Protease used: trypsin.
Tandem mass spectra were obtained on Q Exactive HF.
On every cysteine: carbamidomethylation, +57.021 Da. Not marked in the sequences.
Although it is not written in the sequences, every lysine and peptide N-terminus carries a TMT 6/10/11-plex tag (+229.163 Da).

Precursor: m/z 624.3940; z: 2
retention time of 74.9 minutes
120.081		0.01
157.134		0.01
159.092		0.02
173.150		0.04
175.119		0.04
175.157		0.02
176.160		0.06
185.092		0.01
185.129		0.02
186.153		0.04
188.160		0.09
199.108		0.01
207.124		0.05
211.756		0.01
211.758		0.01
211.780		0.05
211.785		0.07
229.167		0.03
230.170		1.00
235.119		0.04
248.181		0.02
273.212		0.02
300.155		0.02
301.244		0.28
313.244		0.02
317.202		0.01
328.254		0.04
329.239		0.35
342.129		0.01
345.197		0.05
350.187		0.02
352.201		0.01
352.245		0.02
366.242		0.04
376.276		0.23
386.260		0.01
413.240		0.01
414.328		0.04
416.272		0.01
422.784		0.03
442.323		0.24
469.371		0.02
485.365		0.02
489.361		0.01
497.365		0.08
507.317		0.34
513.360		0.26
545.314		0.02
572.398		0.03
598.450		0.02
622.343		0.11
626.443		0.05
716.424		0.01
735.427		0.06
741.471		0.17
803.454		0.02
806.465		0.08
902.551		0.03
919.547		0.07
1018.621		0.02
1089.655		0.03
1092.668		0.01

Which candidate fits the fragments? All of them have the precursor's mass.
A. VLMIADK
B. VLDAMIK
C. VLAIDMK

C

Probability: 0.99
Peak assignments: 157.134: int. LA-CO; 185.129: int. LA; 230.170: cleaved tag; 300.155: int. AID; 301.244: a1; 329.239: b1; 376.276: y1; 413.240: int. LAID; 414.328: a2; 442.323: b2; 485.365: a3; 507.317: y2; 513.360: b3; 598.450: a4; 622.343: y3; 626.443: b4; 735.427: y4; 741.471: b5; 806.465: y5; 919.547: y6